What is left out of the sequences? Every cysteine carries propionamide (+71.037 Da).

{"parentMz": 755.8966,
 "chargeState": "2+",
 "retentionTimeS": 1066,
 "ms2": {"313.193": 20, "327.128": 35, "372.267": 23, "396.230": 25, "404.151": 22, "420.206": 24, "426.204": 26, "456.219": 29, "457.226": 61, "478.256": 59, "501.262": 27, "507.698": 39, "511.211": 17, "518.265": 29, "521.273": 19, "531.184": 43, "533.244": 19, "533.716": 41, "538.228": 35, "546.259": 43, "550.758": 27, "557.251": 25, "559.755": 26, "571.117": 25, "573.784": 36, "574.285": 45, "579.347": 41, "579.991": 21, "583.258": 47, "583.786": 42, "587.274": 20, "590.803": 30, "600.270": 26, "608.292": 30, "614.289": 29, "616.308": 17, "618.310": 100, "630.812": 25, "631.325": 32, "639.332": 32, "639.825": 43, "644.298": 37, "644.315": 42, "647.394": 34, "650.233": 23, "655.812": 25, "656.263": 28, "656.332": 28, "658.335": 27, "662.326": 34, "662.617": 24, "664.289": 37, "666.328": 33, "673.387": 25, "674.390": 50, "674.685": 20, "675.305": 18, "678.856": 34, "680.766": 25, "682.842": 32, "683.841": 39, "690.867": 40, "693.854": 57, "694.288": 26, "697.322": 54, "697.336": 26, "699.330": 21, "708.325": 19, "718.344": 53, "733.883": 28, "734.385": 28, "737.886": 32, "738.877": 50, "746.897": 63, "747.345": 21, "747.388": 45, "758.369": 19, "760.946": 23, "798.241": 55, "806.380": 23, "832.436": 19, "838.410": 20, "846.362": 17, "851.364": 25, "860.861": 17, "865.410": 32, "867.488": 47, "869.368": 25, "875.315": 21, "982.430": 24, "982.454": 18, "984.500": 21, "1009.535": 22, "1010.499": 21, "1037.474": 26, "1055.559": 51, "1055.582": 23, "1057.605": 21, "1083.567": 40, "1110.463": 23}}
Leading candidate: none found

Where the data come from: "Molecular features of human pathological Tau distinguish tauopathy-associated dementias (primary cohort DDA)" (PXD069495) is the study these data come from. Sample organism: Homo sapiens. Experimental condition: material: cerebral cortex; clinical group: chronic traumatic encephalopathy; extract: sarkosyl-insoluble fraction. Protein digestion was performed with trypsin. The experiment used timsTOF Pro as its mass spectrometer.